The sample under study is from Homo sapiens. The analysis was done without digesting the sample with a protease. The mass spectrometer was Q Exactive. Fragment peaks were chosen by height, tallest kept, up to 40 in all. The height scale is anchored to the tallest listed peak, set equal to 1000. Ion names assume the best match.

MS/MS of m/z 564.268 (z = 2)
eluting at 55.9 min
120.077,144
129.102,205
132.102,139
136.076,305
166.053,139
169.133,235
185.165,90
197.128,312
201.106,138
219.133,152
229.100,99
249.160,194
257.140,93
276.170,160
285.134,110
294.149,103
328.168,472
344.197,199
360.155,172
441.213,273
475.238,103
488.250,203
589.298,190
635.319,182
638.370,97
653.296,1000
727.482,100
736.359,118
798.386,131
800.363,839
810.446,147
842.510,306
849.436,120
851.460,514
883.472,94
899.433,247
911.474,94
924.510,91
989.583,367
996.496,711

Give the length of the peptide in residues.
9 residues long.

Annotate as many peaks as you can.
166.053 (y1); 169.133 (int. PV-28); 197.128 (int. PV); 201.106 (a2); 229.100 (b2); 276.170 (int. FK); 294.149 (y2); 328.168 (b3); 344.197 (int. PVF); 360.155 (int. FPD); 441.213 (y3); 475.238 (b4); 488.250 (int. PDFK); 589.298 (y5-64); 653.296 (y5); 800.363 (y6); 899.433 (y7); 996.496 (y8)

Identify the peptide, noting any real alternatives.
MPVFPDFKM[Oxidation]
Confidence: 0.99

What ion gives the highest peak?
That peak, m/z 653.296, is y5: the last 5 residues (PDFKM), charge 1+.

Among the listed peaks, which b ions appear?
b2, b3 and b4.